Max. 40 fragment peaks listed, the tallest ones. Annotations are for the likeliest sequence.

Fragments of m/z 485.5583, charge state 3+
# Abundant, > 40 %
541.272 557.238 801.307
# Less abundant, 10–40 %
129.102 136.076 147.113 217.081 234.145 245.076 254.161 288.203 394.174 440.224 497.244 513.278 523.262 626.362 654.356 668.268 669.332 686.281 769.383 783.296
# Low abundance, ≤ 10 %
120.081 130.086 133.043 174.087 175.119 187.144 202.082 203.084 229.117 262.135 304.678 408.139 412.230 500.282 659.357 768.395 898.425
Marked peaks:
y1 147.113
y2 234.145
y3 394.174
y4 557.238
y5 686.281
y6 801.307
b2 254.161
b4 440.224
b5 541.272
b6 654.356
b7 769.383
b8 898.425
y1-H2O 129.102
y1-NH3 130.086
y5-H2O 668.268
y6-H2O 783.296
b5-H2O 523.262
b5-H2O^2 262.135
a4 412.230
a5 513.278
a6 626.362
DE-CO internal 217.081
LD internal 229.117
DE internal 245.076
DEY internal 408.139
imm. C(cam) 133.043
imm. Y 136.076
Leading candidate: RPGETLDEYC[Carbamidomethyl]SK [high, 99%]
Chemical formula: C60H95N17O23S; Theoretical neutral mass: 1453.6507 Da; Cleavages seen: 9 of 11; Residues whose order the peaks leave open: R1-P2, G3-E4

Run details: Proteolysis was carried out with trypsin. Fragmentation method: HCD.